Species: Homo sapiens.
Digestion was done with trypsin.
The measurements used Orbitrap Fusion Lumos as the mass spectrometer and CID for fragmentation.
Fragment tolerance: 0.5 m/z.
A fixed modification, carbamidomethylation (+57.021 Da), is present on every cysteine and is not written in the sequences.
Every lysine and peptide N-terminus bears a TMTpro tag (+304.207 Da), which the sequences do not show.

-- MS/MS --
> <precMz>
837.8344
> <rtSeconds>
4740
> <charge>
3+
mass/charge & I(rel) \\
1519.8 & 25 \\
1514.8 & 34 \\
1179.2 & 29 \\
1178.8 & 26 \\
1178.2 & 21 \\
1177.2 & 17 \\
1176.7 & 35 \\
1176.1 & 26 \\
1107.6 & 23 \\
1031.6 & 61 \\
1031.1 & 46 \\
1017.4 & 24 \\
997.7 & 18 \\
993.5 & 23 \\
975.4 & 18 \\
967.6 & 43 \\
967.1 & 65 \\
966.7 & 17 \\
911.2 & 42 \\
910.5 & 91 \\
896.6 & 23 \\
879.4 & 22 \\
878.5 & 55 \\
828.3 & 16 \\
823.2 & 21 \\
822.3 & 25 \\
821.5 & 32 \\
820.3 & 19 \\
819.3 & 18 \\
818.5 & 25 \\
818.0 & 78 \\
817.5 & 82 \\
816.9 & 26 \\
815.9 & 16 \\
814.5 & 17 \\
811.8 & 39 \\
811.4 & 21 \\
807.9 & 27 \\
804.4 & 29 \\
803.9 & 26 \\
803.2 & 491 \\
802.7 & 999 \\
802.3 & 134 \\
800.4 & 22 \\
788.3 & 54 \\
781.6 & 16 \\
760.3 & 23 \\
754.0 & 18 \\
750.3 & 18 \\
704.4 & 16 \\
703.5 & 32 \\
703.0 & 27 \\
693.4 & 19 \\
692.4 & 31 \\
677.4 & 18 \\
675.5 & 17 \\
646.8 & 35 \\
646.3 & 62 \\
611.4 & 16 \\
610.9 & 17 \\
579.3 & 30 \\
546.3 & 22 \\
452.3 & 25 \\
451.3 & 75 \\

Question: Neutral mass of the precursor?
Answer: Take the m/z, subtract 1.00728, multiply what remains by 3, and you get 2510.481 Da.

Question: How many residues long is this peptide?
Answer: 15 residues.

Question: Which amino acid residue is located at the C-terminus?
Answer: Lysine (K).

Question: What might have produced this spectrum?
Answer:
- KVAAIEALNDGELQK: near certain, 99%

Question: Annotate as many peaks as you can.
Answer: y12^2 at 802.7, b12^2 at 910.5, b10^2 at 817.5, y1 at 451.3, b13^2 at 967.1, y5 at 878.5, b14^2 at 1031.1, y4 at 821.5, y3 at 692.4, y2 at 579.3, b8^2 at 703.0, y1+i at 452.3, y7 at 1107.6, y6 at 993.5, y5+i at 879.4

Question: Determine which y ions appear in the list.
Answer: y1, y2, y3, y4, y5, y6, y7 and y12.

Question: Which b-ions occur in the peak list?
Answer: b8, b10, b12, b13 and b14.